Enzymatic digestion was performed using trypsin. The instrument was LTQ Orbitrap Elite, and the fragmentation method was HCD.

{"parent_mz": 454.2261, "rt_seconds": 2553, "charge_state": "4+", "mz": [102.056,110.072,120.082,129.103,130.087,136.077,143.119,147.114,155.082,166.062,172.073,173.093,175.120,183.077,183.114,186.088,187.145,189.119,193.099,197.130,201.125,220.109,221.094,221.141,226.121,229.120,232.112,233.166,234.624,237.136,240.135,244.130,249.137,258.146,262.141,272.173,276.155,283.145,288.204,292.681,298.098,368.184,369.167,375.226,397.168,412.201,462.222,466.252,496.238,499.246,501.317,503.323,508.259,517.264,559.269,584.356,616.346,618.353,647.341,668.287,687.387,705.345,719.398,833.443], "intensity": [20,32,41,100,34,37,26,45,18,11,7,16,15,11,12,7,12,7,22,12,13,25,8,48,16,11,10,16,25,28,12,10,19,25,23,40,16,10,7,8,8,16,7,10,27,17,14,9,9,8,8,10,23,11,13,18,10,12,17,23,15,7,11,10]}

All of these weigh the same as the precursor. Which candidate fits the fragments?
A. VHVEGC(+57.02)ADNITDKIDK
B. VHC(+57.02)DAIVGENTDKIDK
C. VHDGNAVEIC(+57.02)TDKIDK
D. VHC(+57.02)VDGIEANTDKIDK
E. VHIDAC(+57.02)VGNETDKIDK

VHC(+57.02)VDGIEANTDKIDK, labeled D. A count of matched b and y ions gives 7 for A, 9 for B, 7 for C, 12 for D and 7 for E.

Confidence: 0.99
Ions assigned: y1 at 147.114; y2 at 262.141; y3 at 375.226; y4 at 503.323; y5 at 618.353; y6 at 719.398; y7 at 833.443; y9++ at 517.264; b2 at 237.136; b3 at 397.168; b4 at 496.238; b6 at 668.287; y1-H2O at 129.103; y1-NH3 at 130.087; y2-H2O at 244.130; y9-H2O++ at 508.259; imm E at 102.056; imm H at 110.072